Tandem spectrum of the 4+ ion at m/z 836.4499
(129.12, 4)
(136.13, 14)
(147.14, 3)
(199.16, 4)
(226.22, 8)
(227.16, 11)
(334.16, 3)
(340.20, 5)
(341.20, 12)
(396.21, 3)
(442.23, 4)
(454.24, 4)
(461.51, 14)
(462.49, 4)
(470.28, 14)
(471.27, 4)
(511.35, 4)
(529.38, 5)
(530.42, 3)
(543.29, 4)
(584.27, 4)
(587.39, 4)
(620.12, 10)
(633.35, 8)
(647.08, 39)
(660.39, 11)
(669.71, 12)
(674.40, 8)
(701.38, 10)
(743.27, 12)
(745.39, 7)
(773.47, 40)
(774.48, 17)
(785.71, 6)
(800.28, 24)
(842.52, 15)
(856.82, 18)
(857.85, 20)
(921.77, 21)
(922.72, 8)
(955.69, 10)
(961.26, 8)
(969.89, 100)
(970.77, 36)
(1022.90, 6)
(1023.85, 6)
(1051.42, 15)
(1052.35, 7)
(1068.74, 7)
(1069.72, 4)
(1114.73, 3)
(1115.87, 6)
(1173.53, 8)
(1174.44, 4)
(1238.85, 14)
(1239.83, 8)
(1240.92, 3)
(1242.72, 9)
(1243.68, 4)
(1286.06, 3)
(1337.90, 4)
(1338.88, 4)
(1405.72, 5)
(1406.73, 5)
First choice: VSDKVMIPQDEYPEINFVGLLIGPRGNTLK
Conf.: 0.99
Modifications: none
Elemental formula: C151H244N38O45S
Theoretical neutral mass: 3341.7693 Da
Share of listed intensity explained: 62%
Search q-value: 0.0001
Species: Homo sapiens
Peaks accounted for: y18²⁺ at 969.89, b7 at 773.47, y18³⁺ at 647.08, y15²⁺ at 800.28, y23³⁺ at 857.85, y16²⁺ at 856.82, b7 isotope at 774.48, y19²⁺ at 1051.42, y8 at 842.52, y12 at 1238.85, Y immonium at 136.13, y13²⁺ at 669.71, b6 at 660.39, y12²⁺ at 620.12, y19³⁺ at 701.38, y9 at 955.69, y12 isotope at 1239.83, y21²⁺ at 1173.53, y10 at 1068.74, y20²⁺ at 1115.87, b12 at 1405.72, b5 at 529.38, b12 isotope at 1406.73, y13 at 1337.90, y1-H2O at 129.12, y10 isotope at 1069.72, y13 isotope at 1338.88, b5-H2O at 511.35, y1 at 147.14

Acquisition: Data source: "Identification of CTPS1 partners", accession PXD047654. The sample was taken from Homo sapiens. The study asks which proteins associate with the CTP synthetase CTPS1. GFP-tagged CTPS1 or GFP alone was stably expressed in CTPS1-knockout HEK293T cells and pulled down with anti-GFP beads for interactor identification by LC-MS/MS, with four independent samples per bait. Sample conditions: strain: HEK293T; material: cells; extract: GFP-Trap immunoprecipitate, on-bead tryptic digest. Digested with trypsin. Data were collected with HCD fragmentation on Orbitrap Fusion. MS2 resolution: low (0.5 m/z tolerance).